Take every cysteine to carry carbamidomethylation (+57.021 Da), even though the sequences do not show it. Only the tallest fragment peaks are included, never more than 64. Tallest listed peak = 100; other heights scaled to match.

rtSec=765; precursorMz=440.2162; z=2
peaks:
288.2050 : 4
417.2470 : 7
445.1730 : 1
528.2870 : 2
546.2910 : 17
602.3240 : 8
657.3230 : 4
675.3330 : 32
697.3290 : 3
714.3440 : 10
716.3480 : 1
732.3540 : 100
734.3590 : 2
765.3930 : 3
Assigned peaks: y2 +IR (288.2050); y3 +E (417.2470); y4 +E (546.2910); y5 +E (675.3330); y6 +G (732.3540); y5-H2O (657.3230); y6-H2O (714.3440); b4-H2O (445.1730)
Putative IDs: {"FGEEEIR": "99%"}
Mods: none; Precursor mass error: +5.1 ppm; Intensity explained: 90%; Backbone bonds with an ion: 5 of 6; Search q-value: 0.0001; Neutral mass: 878.418 Da; Order not shown by the fragments: I6-R7

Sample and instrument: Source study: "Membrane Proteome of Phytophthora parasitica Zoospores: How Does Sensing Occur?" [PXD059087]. The sample originates from Phytophthora nicotianae. Experimental condition: material: zoospore flagella membrane fraction; time: zoospore stage; medium: V8 liquid medium, then 2% water agar for 7 days, zoospores released in water; extract: membrane-enriched (Mem-PER), SDS-PAGE gel band in-gel tryptic digest. The enzyme used for digestion was trypsin. The measurements were made on timsTOF Pro.